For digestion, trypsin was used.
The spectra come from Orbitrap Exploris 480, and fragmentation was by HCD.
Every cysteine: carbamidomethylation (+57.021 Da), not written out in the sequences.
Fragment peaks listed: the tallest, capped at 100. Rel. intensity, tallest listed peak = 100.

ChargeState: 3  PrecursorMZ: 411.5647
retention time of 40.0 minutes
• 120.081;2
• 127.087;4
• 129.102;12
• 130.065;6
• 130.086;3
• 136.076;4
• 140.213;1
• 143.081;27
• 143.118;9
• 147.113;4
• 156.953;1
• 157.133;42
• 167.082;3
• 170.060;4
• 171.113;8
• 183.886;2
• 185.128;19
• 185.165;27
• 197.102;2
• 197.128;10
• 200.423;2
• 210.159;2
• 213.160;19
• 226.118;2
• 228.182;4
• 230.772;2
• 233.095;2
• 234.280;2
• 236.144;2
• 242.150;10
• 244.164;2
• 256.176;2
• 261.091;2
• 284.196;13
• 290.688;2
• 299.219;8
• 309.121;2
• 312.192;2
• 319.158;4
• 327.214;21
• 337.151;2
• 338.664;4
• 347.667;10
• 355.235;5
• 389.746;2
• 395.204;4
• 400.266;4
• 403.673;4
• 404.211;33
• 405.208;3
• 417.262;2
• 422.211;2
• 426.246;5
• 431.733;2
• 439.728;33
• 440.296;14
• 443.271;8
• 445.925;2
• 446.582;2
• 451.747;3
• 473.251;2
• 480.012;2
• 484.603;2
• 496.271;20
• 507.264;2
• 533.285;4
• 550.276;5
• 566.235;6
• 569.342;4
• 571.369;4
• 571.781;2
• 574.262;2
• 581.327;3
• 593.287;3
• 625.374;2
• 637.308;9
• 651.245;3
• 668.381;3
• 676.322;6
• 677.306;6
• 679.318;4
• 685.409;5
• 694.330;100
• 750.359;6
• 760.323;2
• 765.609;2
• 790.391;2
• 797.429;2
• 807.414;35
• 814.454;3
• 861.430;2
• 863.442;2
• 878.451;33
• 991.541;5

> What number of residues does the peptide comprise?
Residues: 12.

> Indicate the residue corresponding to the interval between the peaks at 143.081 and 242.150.
Here the gap is 99.069, a match for valine (V) with its residue mass of 99.068.

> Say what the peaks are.
mz,ion
694.33,y6
157.13,LA-CO internal
807.41,y7
404.21,y7(2+)
878.45,y8
439.73,y8(2+)
185.17,VL-CO internal
143.08,b2
496.27,y9(2+)
185.13,LA internal
213.16,VL internal
284.20,AVL internal
129.10,y1-H2O
347.67,y6(2+)
242.15,b3
143.12,AV-CO internal
637.31,y5
171.11,AV internal
676.32,y6-H2O
677.31,y6-NH3
355.24,b4
550.28,y4
991.54,y9
147.11,y1
395.20,y7-H2O(2+)
319.16,y5(2+)
338.66,y6-H2O(2+)
130.09,y1-NH3
581.33,y11(2+)
861.43,y8-NH3
790.39,y7-NH3

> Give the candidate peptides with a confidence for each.
- AAVLAIGSSRCK, probability 99%